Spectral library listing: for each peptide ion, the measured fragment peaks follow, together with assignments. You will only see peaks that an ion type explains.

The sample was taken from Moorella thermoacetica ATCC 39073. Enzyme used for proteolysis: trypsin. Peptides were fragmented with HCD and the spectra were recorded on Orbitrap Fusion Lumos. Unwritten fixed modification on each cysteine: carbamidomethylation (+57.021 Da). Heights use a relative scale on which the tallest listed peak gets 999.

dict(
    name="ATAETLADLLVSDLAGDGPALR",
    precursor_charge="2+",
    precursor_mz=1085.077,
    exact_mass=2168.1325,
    peaks={155.082: (41, "b2-18"), 173.092: (52, "b2"), 175.119: (114, "y1"), 201.087: (46, "AE internal"), 226.119: (97, "b3-18"), 284.127: (47, "TAE-18 internal"), 302.134: (97, "TAE internal"), 373.172: (45, "b4"), 456.209: (64, "b5-18"), 456.293: (54, "y4"), 474.220: (50, "b5"), 496.286: (68, "y5-17"), 513.315: (999, "y5"), 569.292: (118, "b6-18"), 587.305: (66, "b6"), 628.342: (51, "y6"), 640.327: (45, "b7-18"), 685.363: (163, "y7"), 755.361: (58, "b8-18"), 756.401: (127, "y8"), 773.370: (76, "b8"), 868.445: (62, "b9-18"), 869.483: (249, "y9"), 886.457: (58, "b9"), 984.510: (121, "y10"), 1071.544: (479, "y11"), 1170.612: (409, "y12"), 1283.695: (304, "y13"), 1396.777: (149, "y14"), 1511.811: (185, "y15"), 1582.845: (213, "y16"), 1695.919: (50, "y17")}
)
Reliability: 0.99

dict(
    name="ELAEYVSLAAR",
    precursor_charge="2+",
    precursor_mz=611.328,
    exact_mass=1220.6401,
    peaks={136.076: (112, "Y immonium"), 173.092: (43, "AE-28 internal"), 175.119: (122, "y1"), 201.087: (312, "AE internal"), 215.139: (675, "a2"), 225.124: (99, "b2-18"), 243.134: (260, "b2"), 246.156: (64, "y2"), 296.161: (150, "b3-18"), 314.172: (109, "b3"), 317.193: (126, "y3"), 364.150: (96, "AEY internal"), 425.203: (178, "b4-18"), 430.278: (120, "y4"), 443.213: (44, "b4"), 517.310: (830, "y5"), 588.268: (47, "b5-18"), 616.378: (740, "y6"), 779.442: (999, "y7"), 890.474: (79, "y8-18"), 908.485: (553, "y8"), 961.506: (41, "y9-18"), 979.521: (923, "y9")}
)
Reliability: 0.99

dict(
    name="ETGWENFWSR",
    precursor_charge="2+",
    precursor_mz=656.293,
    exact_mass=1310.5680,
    peaks={120.081: (103, "F immonium"), 159.092: (383, "W immonium"), 175.119: (281, "y1"), 203.102: (114, "a2"), 213.087: (113, "b2-18"), 216.114: (110, "GW-28 internal"), 244.110: (193, "GW internal"), 262.151: (212, "y2"), 448.232: (273, "y3"), 456.186: (179, "b4-18"), 595.299: (275, "y4"), 709.342: (675, "y5"), 820.372: (151, "y6-18"), 821.356: (132, "y6-17"), 838.385: (999, "y6"), 1024.464: (181, "y7"), 1081.485: (604, "y8")}
)
Reliability: 0.99